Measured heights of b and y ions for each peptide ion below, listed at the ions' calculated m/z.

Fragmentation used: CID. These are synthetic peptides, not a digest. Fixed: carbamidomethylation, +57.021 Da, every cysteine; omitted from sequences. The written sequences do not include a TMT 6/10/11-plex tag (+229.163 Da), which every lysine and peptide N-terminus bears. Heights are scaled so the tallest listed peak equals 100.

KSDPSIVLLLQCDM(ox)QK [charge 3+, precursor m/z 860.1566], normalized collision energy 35
376.276|7 y1; 395.247|21 b3²⁺; 463.717|1 y5²⁺
487.290|4 b5²⁺; 504.334|4 y2; 527.747|3 y6²⁺
543.832|10 b6²⁺; 584.289|3 y7²⁺; 587.428|4 b1
593.366|28 b7²⁺; 640.831|2 y8²⁺; 649.908|75 b8²⁺
651.370|13 y3; 697.373|2 y9²⁺; 706.450|100 b9²⁺
762.992|43 b10²⁺; 766.397|12 y4; 789.487|9 b3
827.021|46 b11²⁺; 907.036|11 b12²⁺; 926.427|29 y5
964.550|7 b13²⁺; 973.572|2 b5; 1038.068|11 b14²⁺
1054.486|25 y6; 1086.656|2 b6; 1102.097|18 b15²⁺
1167.570|16 y7; 1185.724|4 b7; 1280.654|5 y8
1298.808|4 b8; 1393.738|2 y9; 1411.892|4 b9
1524.977|3 b10; 1789.975|3 y13

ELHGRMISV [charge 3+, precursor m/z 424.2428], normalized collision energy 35
205.118|20 y2; 305.182|32 b3²⁺; 318.202|19 y3
331.686|4 y6²⁺; 333.692|4 b4²⁺; 359.213|49 b1
400.216|24 y7²⁺; 411.743|20 b5²⁺; 456.758|55 y8²⁺
472.297|41 b2; 477.263|24 b6²⁺; 533.805|84 b7²⁺
577.321|100 b8²⁺; 605.344|2 y5; 662.365|56 y6

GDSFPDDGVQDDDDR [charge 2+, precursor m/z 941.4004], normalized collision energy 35
290.146|10 y2; 402.219|22 b2; 405.173|7 y3
489.251|8 b3; 520.200|14 y4; 635.227|3 y5
636.319|20 b4; 733.372|1 b5; 763.285|2 y6
848.399|47 b6; 862.354|2 y7; 919.375|100 y8
963.426|91 b7; 1020.447|2 b8; 1034.402|37 y9
1119.516|6 b9; 1149.429|1 y10; 1246.482|19 y11
1247.574|11 b10; 1362.601|19 b11; 1393.550|3 y12
1477.628|12 b12; 1480.582|22 y13; 1592.655|22 b13
1595.609|1 y14; 1707.682|14 b14

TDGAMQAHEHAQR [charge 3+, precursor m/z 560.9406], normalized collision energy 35
175.119|16 y1; 187.611|8 y3²⁺; 303.178|12 y2
320.662|4 y5²⁺; 331.218|4 b1; 374.215|32 y3
389.191|36 y6²⁺; 424.710|20 y7²⁺; 446.245|76 b2
488.739|16 y8²⁺; 503.266|16 b3; 511.274|100 y4
521.253|52 b8²⁺; 554.259|28 y9²⁺; 574.303|72 b4
585.774|32 b9²⁺; 589.778|4 y10²⁺; 618.289|64 y11²⁺
640.316|80 y5; 654.304|28 b10²⁺; 675.802|16 y12²⁺
689.822|20 b11²⁺; 705.344|36 b5; 753.852|48 b12²⁺
777.375|52 y6; 833.402|32 b6; 848.412|24 y7
904.440|52 b7; 976.471|4 y8; 1170.541|4 b9

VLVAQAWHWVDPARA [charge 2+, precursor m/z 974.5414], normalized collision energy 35
329.239|10 b1; 414.246|75 y4; 442.323|18 b2
476.243|1 y8²⁺; 529.273|8 y5; 541.391|18 b3
567.835|3 b8²⁺; 569.283|3 y9²⁺; 604.802|8 y10²⁺
612.428|12 b4; 628.341|5 y6; 668.831|3 y11²⁺
704.349|5 y12²⁺; 710.409|5 b10²⁺; 740.487|23 b5
767.922|13 b11²⁺; 810.426|12 y14²⁺; 811.524|38 b6
814.421|82 y7; 816.448|26 b12²⁺; 851.967|10 b13²⁺
930.018|100 b14²⁺; 951.480|48 y8; 997.603|16 b7
1134.662|16 b8; 1137.559|19 y9; 1208.596|18 y10
1320.741|13 b9; 1336.655|9 y11; 1407.692|19 y12
1419.810|13 b10; 1506.760|12 y13; 1534.837|77 b11
1619.844|13 y14; 1631.890|1 b12; 1702.927|3 b13

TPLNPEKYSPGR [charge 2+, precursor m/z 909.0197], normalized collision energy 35
329.193|5 y3; 331.218|25 b1; 416.225|4 y4
468.777|2 y6²⁺; 541.355|8 b3; 579.289|6 y5
581.825|3 y8²⁺; 619.879|3 b7²⁺; 638.846|5 y9²⁺
655.398|24 b4; 695.388|2 y10²⁺; 701.411|6 b8²⁺
743.914|100 y11²⁺; 744.927|27 b9²⁺; 752.450|2 b5
821.964|7 b11²⁺; 881.493|18 b6; 936.546|25 y6
1065.589|3 y7; 1162.642|36 y8; 1238.751|4 b7
1276.685|10 y9; 1389.769|1 y10; 1401.814|4 b8
1486.822|53 y11; 1488.846|20 b9; 1642.921|4 b11

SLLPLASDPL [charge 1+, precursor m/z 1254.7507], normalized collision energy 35
430.286|5 b2; 543.370|18 b3; 640.423|1 b4
712.388|6 y7; 753.507|9 b5; 824.544|11 b6
825.472|2 y8; 911.576|7 b7; 1026.603|100 b8
1123.656|3 b9

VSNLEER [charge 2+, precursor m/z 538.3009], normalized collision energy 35
175.119|18 y1; 304.162|76 y2; 329.239|7 b1
374.185|2 y6²⁺; 416.271|4 b2; 433.204|4 y3
530.314|10 b3; 546.288|1 y4; 643.398|15 b4
660.331|3 y5; 747.363|15 y6; 772.440|100 b5
901.483|26 b6

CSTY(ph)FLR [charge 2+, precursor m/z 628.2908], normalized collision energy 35
288.203|7 y2; 390.201|36 b1; 433.694|7 y6²⁺
435.271|13 y3; 477.233|11 b2; 578.281|17 b3
678.301|9 y4; 779.349|15 y5; 821.310|37 b4
866.381|56 y6; 968.379|55 b5; 1081.463|100 b6

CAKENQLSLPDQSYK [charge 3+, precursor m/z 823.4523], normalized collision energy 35
376.276|9 y1; 390.201|2 b1; 409.752|3 b3²⁺
461.238|2 b2; 474.273|8 b4²⁺; 483.758|10 y6²⁺
531.294|8 b5²⁺; 539.339|11 y2; 540.300|9 y7²⁺
595.324|20 b6²⁺; 626.371|13 y3; 651.866|24 b7²⁺
695.382|94 b8²⁺; 751.924|70 b9²⁺; 754.430|30 y4
800.450|2 b10²⁺; 857.964|36 b11²⁺; 869.457|5 y5
921.993|6 b12²⁺; 947.538|2 b4; 965.509|5 b13²⁺
966.509|100 y6; 1004.559|2 y13²⁺; 1040.078|4 y14²⁺
1047.041|3 b14²⁺; 1061.581|2 b5; 1079.593|9 y7
1166.625|12 y8; 1189.640|2 b6; 1279.710|2 y9
1302.724|3 b7; 1389.756|3 b8; 1502.840|4 b9

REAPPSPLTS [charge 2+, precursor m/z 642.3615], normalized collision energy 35
207.098|3 y2; 320.182|1 y3; 386.271|10 b1
390.732|7 b5²⁺; 417.234|21 y4; 434.248|17 b6²⁺
482.774|10 b7²⁺; 504.266|4 y5; 515.314|14 b2
539.316|88 b8²⁺; 586.351|57 b3; 589.840|100 b9²⁺
601.319|8 y6; 683.404|4 b4; 698.372|46 y7
769.409|10 y8; 780.457|2 b5; 867.489|37 b6
1077.625|11 b8

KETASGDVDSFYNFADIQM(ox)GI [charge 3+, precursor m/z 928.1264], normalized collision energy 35
336.159|3 y3; 358.739|1 b2²⁺; 444.781|1 b4²⁺
464.217|9 y4; 574.322|7 b7²⁺; 577.301|3 y5
587.428|3 b1; 623.856|7 b8²⁺; 681.369|10 b9²⁺
692.328|8 y6; 716.471|1 b2; 724.885|9 b10²⁺
763.365|7 y7; 798.419|19 b11²⁺; 817.518|2 b3
879.951|21 b12²⁺; 888.555|2 b4; 910.434|11 y8
936.973|6 b13²⁺; 1010.507|29 b14²⁺; 1024.477|10 y9
1046.025|45 b15²⁺; 1103.539|27 b16²⁺; 1147.636|1 b7
1160.081|100 b17²⁺; 1187.540|5 y10; 1224.110|40 b18²⁺
1297.628|2 b19²⁺; 1326.139|3 b20²⁺; 1334.609|2 y11
1361.731|1 b9; 1421.641|1 y12

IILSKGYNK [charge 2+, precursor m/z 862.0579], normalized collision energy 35
343.254|61 b1; 376.276|39 y1; 456.338|62 b2
490.319|23 y2; 507.360|2 b5²⁺; 534.334|10 y5²⁺
569.422|54 b3; 577.850|22 y6²⁺; 617.402|8 b7²⁺
634.392|33 y7²⁺; 653.382|22 y3; 656.454|20 b4
674.424|42 b8²⁺; 690.934|94 y8²⁺; 710.403|88 y4
1013.712|52 b5; 1067.661|37 y5; 1070.734|17 b6
1154.693|100 y6; 1233.797|26 b7; 1267.777|76 y7
1347.840|39 b8; 1380.861|78 y8

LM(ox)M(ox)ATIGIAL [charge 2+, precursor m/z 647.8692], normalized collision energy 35
373.245|8 y4; 486.329|17 y5; 490.290|100 b2
587.376|17 y6; 809.410|8 b5; 922.494|33 b6
979.515|50 b7; 1092.599|8 b8